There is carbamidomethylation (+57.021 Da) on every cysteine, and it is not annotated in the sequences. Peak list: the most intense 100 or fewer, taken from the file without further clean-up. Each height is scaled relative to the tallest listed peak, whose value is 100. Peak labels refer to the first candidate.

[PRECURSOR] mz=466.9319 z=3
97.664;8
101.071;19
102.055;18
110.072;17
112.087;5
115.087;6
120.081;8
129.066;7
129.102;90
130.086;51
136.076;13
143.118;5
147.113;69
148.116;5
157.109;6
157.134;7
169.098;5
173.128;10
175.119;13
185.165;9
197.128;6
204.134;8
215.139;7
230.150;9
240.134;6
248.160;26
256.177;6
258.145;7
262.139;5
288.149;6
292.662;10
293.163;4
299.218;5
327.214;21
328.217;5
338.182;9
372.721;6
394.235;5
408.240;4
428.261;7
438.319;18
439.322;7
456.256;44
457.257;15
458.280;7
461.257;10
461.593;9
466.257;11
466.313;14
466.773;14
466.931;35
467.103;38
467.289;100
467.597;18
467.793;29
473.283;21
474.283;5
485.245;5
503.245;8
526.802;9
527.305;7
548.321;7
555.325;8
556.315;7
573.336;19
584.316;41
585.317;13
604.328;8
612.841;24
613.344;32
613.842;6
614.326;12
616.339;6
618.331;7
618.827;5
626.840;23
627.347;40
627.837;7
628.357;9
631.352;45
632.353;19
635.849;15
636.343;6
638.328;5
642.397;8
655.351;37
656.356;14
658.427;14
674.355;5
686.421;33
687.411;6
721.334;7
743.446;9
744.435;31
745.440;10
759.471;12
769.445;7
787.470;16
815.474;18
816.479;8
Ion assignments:
147.113,y1 +K
631.352,y5
744.435,y6 +I
372.721,y6^2
815.474,y7 +A
408.240,y7^2
327.214,b3 +RAV
456.256,b4 +Q[Deamidated]
584.316,b5 +Q
292.662,b5^2
655.351,b6 +A
526.802,b9^2 +IQR
626.840,b11^2 +AE
129.102,y1-H2O
130.086,y1-NH3
258.145,y2-H2O
613.344,y5-H2O
614.326,y5-NH3
612.841,y11-H2O^2
638.328,b6-NH3
618.331,b11-NH3^2
299.218,a3
428.261,a4
461.257,parent-NH3^3
466.931,parent^3
485.245,QRAE internal
101.071,imm Q
102.055,imm E
112.087,imm R-NH3
148.116,y1 isotope
293.163,b5^2 isotope
328.217,b3 isotope
457.257,b4 isotope
461.593,parent-NH3^3 isotope
527.305,b9^2 isotope
585.317,b5 isotope
618.827,b11-NH3^2 isotope
632.353,y5 isotope
656.356,b6 isotope
745.440,y6 isotope
816.479,y7 isotope
Candidate sequences:
#1 RAVQ[Deamidated]QAIQRAEK | strong, 95%
Mods: deamidation on Q4
Molecular formula: C58H103N21O19
Bonds covered: 7 of 11
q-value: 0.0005

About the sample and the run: Enzyme: trypsin. Instrument: Q Exactive Plus (fragmentation by HCD).